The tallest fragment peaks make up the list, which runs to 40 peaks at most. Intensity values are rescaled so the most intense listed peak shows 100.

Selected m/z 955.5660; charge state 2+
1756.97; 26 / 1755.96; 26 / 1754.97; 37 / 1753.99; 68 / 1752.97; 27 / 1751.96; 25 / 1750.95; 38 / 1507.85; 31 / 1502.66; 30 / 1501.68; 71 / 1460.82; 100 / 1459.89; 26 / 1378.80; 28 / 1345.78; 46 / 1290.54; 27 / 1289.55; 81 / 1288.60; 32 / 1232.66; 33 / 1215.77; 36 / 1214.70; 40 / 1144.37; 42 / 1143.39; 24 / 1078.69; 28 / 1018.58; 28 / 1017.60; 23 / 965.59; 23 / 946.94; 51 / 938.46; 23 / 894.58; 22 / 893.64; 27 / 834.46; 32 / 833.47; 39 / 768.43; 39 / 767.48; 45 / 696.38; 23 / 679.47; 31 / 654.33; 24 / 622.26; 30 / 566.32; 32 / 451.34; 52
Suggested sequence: [TMTpro]-VEYHLATLIDK[TMTpro], confident
Elemental formula: C76[13C]14H146N16[15N]4O24
Calculated mass: 1909.1170 Da
Precursor error: +0.2 ppm
Intensity explained: 26%
Bond coverage: 6 of 10
Measured neutral mass: 1909.117 Da
Interpreted peaks: 451.34 -> y1, 566.32 -> y2, 679.47 -> y3, 696.38 -> b3, 833.47 -> b4, 893.64 -> y5, 946.94 -> p-H2O^2, 1017.60 -> b6, 1214.70 -> y8, 1215.77 -> y8+i, 1459.89 -> b10

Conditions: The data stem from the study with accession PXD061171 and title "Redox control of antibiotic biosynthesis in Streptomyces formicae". Taxon: Streptomyces formicae. Sample conditions: material: whole-cell biomass; medium: SFM agar; time: 5 days growth. Proteins were digested with trypsin. Setup: Orbitrap Eclipse, CID. Fragments were measured at unit resolution, so match them within 0.5 m/z.